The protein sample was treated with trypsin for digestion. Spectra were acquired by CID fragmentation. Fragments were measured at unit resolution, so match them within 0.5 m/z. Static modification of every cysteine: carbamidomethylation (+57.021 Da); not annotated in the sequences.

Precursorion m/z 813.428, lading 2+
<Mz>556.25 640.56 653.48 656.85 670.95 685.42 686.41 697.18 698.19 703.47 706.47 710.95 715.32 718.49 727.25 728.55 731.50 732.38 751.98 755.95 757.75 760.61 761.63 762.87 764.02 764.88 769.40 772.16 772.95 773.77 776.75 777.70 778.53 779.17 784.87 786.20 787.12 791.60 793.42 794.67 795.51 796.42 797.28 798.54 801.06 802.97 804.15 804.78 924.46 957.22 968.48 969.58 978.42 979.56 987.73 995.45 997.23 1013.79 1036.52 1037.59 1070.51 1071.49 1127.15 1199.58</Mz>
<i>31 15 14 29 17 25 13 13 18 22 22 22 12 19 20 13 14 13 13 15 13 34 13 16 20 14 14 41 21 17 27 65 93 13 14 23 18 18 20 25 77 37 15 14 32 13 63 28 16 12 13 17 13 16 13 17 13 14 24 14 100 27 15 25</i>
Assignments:
556.25  b5
653.48  b6
706.47  y13^2
772.16  y7
804.15  prec-H2O^2
1070.51  y10
1071.49  y10 iso1
1199.58  y11
Interpretation: DVVLEPNSALDAVQR - 0.99
PTMs: none | Calculated mass: 1624.8420 Da | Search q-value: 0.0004 | Precursor neutral mass: 1624.841 Da